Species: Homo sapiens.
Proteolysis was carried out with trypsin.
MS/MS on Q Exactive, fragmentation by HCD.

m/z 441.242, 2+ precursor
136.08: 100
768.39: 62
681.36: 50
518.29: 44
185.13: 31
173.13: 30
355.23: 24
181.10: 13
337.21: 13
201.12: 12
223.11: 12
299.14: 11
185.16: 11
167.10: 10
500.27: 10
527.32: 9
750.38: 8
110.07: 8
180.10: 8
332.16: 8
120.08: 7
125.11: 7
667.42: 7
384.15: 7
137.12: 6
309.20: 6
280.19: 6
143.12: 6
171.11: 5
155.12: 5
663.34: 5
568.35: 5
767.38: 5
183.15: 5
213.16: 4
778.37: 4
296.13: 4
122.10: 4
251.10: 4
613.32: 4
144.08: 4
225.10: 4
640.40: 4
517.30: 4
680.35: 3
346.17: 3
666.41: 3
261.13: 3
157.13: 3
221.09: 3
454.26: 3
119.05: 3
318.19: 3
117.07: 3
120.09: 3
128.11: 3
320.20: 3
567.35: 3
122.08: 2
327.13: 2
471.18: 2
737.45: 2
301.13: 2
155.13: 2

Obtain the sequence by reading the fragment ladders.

The precursor, m/z 441.242 with charge state 2+, has neutral mass 880.469 Da.

y-ion ladder, read starting at the C-terminus, from H2O plus a proton (19.018):
y1 185.13: +166.11 = R(+10.01)
y3 355.23: +170.10 = a gap (could be A + V, or G + L/I, in either order)
y4 518.29: +163.06 = Y
y5 681.36: +163.07 = Y
y6 768.39: +87.03 = S
Gap between the last y ion and the whole peptide (MH+): 113.09 = L/I

Putting the steps together: LSYY[170.10 Da]R[Label:13C(6)15N(4)]. This is not a full sequence. I and L are not distinguished.

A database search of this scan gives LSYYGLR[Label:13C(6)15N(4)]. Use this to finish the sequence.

Gap 170.10 -> GL (170.106)
The peptide's calculated mass is 880.468 Da.

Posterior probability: 99%
Peak labels: 185.13 y1; 355.23 y3; 518.29 y4; 681.36 y5; 768.39 y6; 201.12 b2; 750.38 y6-H2O; 346.17 b3-H2O; 173.13 a2; 143.12 int. GL-CO; 171.11 int. GL; 221.09 int. YG; 223.11 int. SY-CO; 251.10 int. SY; 299.14 int. YY-CO; 327.13 int. YY; 384.15 int. YYG; 471.18 int. SYYG; 136.08 imm(Y)